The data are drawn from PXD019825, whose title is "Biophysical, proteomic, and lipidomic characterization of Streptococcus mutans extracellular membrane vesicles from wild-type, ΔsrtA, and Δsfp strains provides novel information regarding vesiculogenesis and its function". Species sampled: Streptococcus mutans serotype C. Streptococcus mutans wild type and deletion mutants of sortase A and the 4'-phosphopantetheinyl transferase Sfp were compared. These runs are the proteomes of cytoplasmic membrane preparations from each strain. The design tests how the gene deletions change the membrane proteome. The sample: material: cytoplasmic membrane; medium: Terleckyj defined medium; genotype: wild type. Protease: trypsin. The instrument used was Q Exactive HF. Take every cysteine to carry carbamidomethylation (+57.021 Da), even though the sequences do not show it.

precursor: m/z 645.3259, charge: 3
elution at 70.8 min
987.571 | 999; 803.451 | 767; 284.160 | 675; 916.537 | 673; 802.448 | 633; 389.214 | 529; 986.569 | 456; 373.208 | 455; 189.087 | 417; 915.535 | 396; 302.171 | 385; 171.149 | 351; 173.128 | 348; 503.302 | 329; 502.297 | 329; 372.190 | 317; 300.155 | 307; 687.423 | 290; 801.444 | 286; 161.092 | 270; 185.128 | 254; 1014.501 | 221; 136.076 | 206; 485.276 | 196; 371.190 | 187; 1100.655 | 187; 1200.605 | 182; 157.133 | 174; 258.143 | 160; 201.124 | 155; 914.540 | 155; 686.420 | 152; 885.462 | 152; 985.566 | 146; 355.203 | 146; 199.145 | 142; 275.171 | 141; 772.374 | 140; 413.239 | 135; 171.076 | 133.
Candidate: VVSIGDYSVELCGGTHLK
Probability correct: 90%
Runners-up: none in contention
PTMs: only the fixed ones
Chemical formula: C84H136N22O28S
Calculated monoisotopic mass: 1932.9615 Da
Bond coverage: 5 of 17
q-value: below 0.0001
Organism: Streptococcus mutans
Order taken from the database: S3-Y7, S8-V9, C12-K18
Annotation: 136.076 is Y immonium | 171.149 is a2 | 199.145 is b2 | 772.374 is y7 | 885.462 is y8 | 1014.501 is y9 | 1200.605 is y11
Apparently also in the isolation window: TSIAIDAIINQK, 2+, precursor 643.87. Ions: 189.087 is b2 | 275.171 is y2 | 302.171 is b3 | 373.208 is b4 | 389.214 is y3 | 502.297 is y4 | 686.420 is y6 | 801.444 is y7 | 985.566 is y9